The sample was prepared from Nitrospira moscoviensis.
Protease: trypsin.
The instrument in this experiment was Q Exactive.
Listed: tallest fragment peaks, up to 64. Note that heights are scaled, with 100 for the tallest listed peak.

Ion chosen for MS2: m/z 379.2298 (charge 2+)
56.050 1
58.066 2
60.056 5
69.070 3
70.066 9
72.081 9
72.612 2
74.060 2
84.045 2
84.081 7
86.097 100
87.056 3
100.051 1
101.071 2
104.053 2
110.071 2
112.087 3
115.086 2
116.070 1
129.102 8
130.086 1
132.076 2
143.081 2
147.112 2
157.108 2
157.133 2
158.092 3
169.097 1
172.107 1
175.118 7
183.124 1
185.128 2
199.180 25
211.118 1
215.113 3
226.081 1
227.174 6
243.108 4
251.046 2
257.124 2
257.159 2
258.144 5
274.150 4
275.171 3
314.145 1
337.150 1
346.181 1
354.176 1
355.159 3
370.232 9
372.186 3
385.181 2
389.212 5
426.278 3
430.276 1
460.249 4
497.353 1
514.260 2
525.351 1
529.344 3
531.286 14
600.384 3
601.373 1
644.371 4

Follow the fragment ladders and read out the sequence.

The precursor is at m/z 379.2298, its charge is 2+, and its neutral mass is 756.445 Da.

y ladder, starting at 19.018 for water plus a proton, read from the C-terminus:
y1 147.112: +128.094 = K
y2 275.171: +128.059 = Q
y3 389.212: +114.041 = N
y4 460.249: +71.037 = A
y5 531.286: +71.037 = A
y6 644.371: +113.085 = L/I
The gap from the last y ion to the whole peptide (MH+) is 113.08, which corresponds to L/I

The match is ILAANQK (calculated mass 756.449 Da). Caveat: nothing in these steps tells L from I.

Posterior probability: 99%
What each peak is: 86.097: Imm-L/I | 199.180: a2 | 531.286: y5 | 129.102: y1-H2O | 84.081: Imm-K-NH3 | 227.174: b2 | 389.212: y3 | 258.144: y2-NH3 | 644.371: y6 | 243.108: int. NQ | 460.249: y4 | 275.171: y2 | 215.113: int. NQ-CO | 372.186: y3-NH3 | 87.056: Imm-N | 115.086: int. AA-CO | 147.112: y1 | 257.159: y2-H2O | 257.124: int. AAN | 514.260: y5-NH3 | 185.128: int. LA | 143.081: int. AA | 157.133: int. LA-CO | 101.071: Imm-Q | 385.181: int. AANQ | 84.045: Imm-Q-NH3 | 130.086: y1-NH3 | 314.145: int. ANQ
Apparently also in the isolation window: RAVVVGR/2 at m/z 378.74, with 175.118: y1 | 426.278: b4 | 430.276: y4 | 525.351: b5 | 529.344: y5 | 600.384: y6